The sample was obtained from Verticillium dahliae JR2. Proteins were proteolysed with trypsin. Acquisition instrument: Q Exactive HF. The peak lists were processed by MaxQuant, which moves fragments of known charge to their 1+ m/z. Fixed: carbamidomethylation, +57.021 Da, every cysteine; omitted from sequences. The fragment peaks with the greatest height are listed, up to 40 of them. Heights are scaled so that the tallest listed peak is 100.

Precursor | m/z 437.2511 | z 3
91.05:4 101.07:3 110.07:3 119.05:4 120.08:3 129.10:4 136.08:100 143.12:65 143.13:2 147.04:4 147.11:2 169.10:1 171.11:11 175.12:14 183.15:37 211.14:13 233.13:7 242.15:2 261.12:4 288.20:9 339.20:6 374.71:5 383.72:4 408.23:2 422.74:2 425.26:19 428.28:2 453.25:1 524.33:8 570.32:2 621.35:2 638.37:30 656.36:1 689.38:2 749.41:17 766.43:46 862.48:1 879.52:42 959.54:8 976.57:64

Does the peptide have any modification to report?
No reportable modification.

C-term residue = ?
R (arginine).

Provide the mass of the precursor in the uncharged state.
With 1.00728 as the proton mass, (m/z − 1.00728) × 3 = 1308.731 Da.

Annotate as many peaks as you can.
{"175.12": "y1 +R", "288.20": "y2 +I", "425.26": "y3 +H", "524.33": "y4 +V", "638.37": "y5 +N", "766.43": "y6 +Q", "383.72": "y6++", "879.52": "y7 +L", "976.57": "y8 +P", "570.32": "y9++ +Y", "171.11": "b2 +GI", "408.23": "y3-NH3", "621.35": "y5-NH3", "749.41": "y6-NH3", "959.54": "y8-NH3", "143.12": "a2", "183.15": "int. PL-CO", "211.14": "int. PL", "233.13": "int. YP-CO", "242.15": "int. LQ", "261.12": "int. YP", "339.20": "int. PLQ", "453.25": "int. PLQN", "101.07": "imm(Q)", "110.07": "imm(H)", "136.08": "imm(Y)"}

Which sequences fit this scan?
GIYPLQNVHIR (prob. 99%)